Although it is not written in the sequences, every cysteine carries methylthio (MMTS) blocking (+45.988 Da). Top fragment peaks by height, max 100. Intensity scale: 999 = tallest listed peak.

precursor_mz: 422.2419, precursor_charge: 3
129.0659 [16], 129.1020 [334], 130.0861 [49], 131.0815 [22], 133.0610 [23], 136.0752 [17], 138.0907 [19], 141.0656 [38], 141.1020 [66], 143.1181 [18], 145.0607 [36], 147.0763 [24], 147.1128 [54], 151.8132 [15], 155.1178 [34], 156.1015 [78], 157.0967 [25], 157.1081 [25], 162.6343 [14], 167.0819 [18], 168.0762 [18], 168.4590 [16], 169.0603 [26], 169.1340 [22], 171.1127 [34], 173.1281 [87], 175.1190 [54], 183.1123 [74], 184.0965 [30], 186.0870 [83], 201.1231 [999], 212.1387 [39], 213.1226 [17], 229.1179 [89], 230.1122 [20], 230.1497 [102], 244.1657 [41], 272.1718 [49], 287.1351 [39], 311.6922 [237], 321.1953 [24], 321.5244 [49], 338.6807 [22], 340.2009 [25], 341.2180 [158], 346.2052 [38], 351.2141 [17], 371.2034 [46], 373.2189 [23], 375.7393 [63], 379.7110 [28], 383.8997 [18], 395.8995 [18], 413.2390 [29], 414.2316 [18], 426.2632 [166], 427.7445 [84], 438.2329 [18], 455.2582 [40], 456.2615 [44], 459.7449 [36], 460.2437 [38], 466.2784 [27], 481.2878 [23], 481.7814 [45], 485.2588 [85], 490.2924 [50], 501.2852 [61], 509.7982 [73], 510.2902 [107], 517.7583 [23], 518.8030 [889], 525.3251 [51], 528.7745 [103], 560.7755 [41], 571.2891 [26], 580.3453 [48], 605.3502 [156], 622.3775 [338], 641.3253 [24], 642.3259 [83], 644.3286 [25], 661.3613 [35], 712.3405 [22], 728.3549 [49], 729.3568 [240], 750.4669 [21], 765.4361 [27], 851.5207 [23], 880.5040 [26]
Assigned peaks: {"175.1190": "y1", "272.1718": "y2", "525.3251": "y4", "622.3775": "y5", "311.6922": "y5 2+", "750.4669": "y6", "375.7393": "y6 2+", "851.5207": "y7", "426.2632": "y7 2+", "490.2924": "y8 2+", "518.8030": "y9 2+", "346.2052": "y9 3+", "383.8997": "y10 3+", "229.1179": "b2", "157.1081": "y1-H2O", "605.3502": "y5-NH3", "481.2878": "y8-H2O 2+", "481.7814": "y8-NH3 2+", "509.7982": "y9-H2O 2+", "510.2902": "y9-NH3 2+", "201.1231": "a2", "143.1181": "internal-IG-CO", "171.1127": "internal-IG", "186.0870": "internal-GQ", "212.1387": "internal-TK-H2O", "230.1122": "internal-QT", "230.1497": "internal-TK", "287.1351": "internal-GQT", "351.2141": "internal-PPR", "455.2582": "internal-QTKP"}
Possible sequences:
#1 DIGQTKPPRPR, probability 0.99
Mods: none
Share of listed intensity explained: 58%
Backbone bonds with an ion: 9 of 10
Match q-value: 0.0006
Precursor neutral mass: 1263.704 Da
Cleavage: one end was not made by the enzyme
Residues the ladder does not order: P8-R9

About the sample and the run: In terms of species, the sample is from Marchantia polymorpha. The proteins had been digested by trypsin. Mass spectrometer: Orbitrap Exploris 480. Fragmentation method: HCD.